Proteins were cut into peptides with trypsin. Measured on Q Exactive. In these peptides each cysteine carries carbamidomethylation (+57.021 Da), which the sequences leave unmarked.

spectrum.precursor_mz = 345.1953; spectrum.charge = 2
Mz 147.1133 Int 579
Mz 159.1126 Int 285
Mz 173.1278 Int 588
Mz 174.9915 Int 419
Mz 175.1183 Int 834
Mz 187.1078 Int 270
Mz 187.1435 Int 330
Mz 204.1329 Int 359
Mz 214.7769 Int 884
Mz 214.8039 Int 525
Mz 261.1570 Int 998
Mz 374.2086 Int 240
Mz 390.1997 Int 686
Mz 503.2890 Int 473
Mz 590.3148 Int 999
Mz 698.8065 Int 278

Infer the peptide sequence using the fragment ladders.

The neutral mass of the precursor (m/z 345.1953, 2+) is 688.376 Da.

Start at 19.018 (water plus a proton) and follow the y series from the C-terminus:
y1 147.1133: +128.0955 = K
y2 204.1329: +57.0196 = G
y3 261.1570: +57.0241 = G
y4 390.1997: +129.0427 = E
y5 503.2890: +113.0893 = L/I
y6 590.3148: +87.0258 = S
Delta mass, final y ion to intact peptide (MH+): 99.07 = V

VSIEGGK matches; calculated mass 688.376 Da. The steps do not tell L from I, so the letters chosen there are not shown by the ladders.

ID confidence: 99%
Assigned peaks: 590.3148 y6+, 261.1570 y3+, 390.1997 y4+, 147.1133 y1+, 503.2890 y5+, 204.1329 y2+, 159.1126 a2+, 187.1078 b2+